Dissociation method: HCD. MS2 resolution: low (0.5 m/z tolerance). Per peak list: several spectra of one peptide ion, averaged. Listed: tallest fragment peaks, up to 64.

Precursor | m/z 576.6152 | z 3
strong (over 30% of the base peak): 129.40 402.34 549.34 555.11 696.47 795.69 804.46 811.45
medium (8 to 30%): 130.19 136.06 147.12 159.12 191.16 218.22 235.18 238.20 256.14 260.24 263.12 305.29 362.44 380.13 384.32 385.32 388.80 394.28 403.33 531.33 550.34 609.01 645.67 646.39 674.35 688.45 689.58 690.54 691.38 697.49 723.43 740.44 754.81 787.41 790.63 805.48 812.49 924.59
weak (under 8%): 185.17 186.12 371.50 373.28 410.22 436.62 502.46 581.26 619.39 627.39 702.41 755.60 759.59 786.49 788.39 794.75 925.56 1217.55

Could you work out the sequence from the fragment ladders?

The precursor ion (m/z 576.6152, charge 3+) has a neutral mass of 1726.824 Da.

y series, C-terminal residue first, counted from water plus a proton (19.018):
y1 147.12: +128.10 = K/Q
y2 218.22: +71.10 = A
y3 305.29: +87.07 = S
y4 402.34: +97.05 = P
y5 549.34: +147.00 = F
y6 696.47: +147.13 = F
y7 811.45: +114.98 = D
y8 924.59: +113.14 = L/I
MH+ exceeds the last y ion by 803.24, corresponding to a stretch of undetermined residues

From the N-terminus, the b series, with one proton (1.007) as its origin:
b 691.38: +690.37 = a stretch of undetermined residues
b 804.46: +113.08 = L/I

Result: [gap 690.37]LLDFFPSA(K/Q), incomplete where a mass is shown. Leu and Ile weigh the same, so both are written L.

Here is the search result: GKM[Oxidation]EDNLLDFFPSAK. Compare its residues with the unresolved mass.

GKM[Oxidation]EDN accounts for the 690.37 gap (calc. 690.264).
The whole peptide comes to 1726.824 Da, against 1726.824 measured.

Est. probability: 99%
Marked peaks: {"y1": 147.12, "y2": 218.22, "y3": 305.29, "y4": 402.34, "y5": 549.34, "y6": 696.47, "y7": 811.45, "y8": 924.59, "b6": 691.38, "b7": 804.46, "y4-H2O": 384.32, "y5-H2O": 531.33, "b6-NH3": 674.35, "b7-H2O": 786.49, "b7-NH3": 787.41, "b10-H2O²⁺": 581.26, "y4 M+1": 403.33, "y5 M+1": 550.34, "y6 M+1": 697.49, "b7-NH3 M+1": 788.39, "b7 M+1": 805.48, "y7 M+1": 812.49, "y8 M+1": 925.56}